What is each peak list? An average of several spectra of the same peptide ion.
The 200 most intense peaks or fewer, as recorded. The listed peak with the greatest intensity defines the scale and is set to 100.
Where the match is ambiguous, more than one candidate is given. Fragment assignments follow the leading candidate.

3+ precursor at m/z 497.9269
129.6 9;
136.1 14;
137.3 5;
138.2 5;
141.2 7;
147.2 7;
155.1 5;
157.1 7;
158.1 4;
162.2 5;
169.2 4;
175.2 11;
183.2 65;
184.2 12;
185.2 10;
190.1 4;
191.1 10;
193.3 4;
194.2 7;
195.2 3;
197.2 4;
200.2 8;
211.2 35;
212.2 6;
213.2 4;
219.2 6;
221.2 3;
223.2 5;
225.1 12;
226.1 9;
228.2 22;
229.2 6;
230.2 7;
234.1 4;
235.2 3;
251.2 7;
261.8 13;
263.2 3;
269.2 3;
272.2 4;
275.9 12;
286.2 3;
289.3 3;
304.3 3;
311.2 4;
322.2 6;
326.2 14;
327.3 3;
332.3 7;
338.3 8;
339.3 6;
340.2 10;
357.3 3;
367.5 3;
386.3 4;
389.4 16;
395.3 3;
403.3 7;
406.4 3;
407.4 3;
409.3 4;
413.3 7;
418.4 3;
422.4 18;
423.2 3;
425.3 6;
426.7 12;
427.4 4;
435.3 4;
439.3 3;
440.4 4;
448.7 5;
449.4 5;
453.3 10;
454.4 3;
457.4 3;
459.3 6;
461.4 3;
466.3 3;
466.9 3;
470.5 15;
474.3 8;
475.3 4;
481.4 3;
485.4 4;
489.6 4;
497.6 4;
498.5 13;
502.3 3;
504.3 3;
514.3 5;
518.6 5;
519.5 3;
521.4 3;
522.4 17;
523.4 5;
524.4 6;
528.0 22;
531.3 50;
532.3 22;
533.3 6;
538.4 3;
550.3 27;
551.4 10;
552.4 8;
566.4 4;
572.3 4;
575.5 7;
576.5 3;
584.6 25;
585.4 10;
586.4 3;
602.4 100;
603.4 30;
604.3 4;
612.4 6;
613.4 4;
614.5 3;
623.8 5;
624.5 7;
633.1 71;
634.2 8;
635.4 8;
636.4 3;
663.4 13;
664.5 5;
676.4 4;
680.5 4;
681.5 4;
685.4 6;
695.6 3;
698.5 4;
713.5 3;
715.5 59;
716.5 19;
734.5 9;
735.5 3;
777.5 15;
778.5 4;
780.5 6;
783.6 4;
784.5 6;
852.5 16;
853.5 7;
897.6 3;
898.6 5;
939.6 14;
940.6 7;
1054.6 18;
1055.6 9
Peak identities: 175.2 y1 | 289.3 y2 | 403.3 y3 | 474.3 y4 | 531.3 y5 | 715.5 y7 | 852.5 y8 | 426.7 y8++ | 939.6 y9 | 470.5 y9++ | 1054.6 y10 | 528.0 y10++ | 584.6 y11++ | 633.1 y12++ | 422.4 y12+++ | 228.2 b2 | 777.5 b7 | 389.4 b7++ | 211.2 b2-NH3 | 200.2 a2 | 602.4 y6 or b12++ | 532.3 y5 M+1 | 716.5 y7 M+1 | 778.5 b7 M+1 | 853.5 y8 M+1 | 940.6 y9 M+1 | 1055.6 y10 M+1
Possible identities:
1. LNPLDSHLAGANNR - firm, 99%
Molecular formula: C62H102N22O21
Calculated mass: 1490.7590 Da

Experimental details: The material is from Zea mays. Precursor fragmentation: HCD. Fragment m/z values are accurate only to about 0.5.